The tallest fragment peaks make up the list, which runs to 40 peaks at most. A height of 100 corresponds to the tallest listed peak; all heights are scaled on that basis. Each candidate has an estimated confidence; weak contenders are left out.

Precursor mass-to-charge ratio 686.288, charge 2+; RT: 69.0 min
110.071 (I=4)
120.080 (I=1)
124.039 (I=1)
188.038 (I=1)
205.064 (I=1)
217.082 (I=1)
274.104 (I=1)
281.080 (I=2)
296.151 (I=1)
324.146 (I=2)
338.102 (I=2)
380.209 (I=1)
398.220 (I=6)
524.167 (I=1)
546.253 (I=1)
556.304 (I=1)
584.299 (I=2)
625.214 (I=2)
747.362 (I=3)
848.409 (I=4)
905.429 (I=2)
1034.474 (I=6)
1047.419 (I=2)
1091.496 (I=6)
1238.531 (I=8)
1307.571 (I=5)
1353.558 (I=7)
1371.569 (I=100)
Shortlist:
1. FLHWYTGEGM[+15.9949]D (99%)
Intensity explained: 90%
Bond coverage: 8 of 10
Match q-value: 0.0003
Precursor neutral mass: 1370.561 Da
Order not fixed by the main ion series: F1-H3
Peak labels: [(110.071, "H immonium"), (120.080, "F immonium"), (217.082, "y2-CH4SO"), (274.104, "y3-CH4SO"), (281.080, "y2"), (338.102, "y3"), (380.209, "b3-H2O"), (398.220, "b3"), (524.167, "y5"), (546.253, "b9^2+"), (556.304, "a4"), (584.299, "b4"), (625.214, "y6"), (747.362, "b5"), (848.409, "b6"), (905.429, "b7"), (1034.474, "b8"), (1047.419, "y9-CH4SO"), (1091.496, "b9"), (1238.531, "b10"), (1371.569, "p")]

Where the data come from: Source organism: Homo sapiens. No digest: the peptides were measured without adding a protease. MS instrument: Orbitrap Fusion.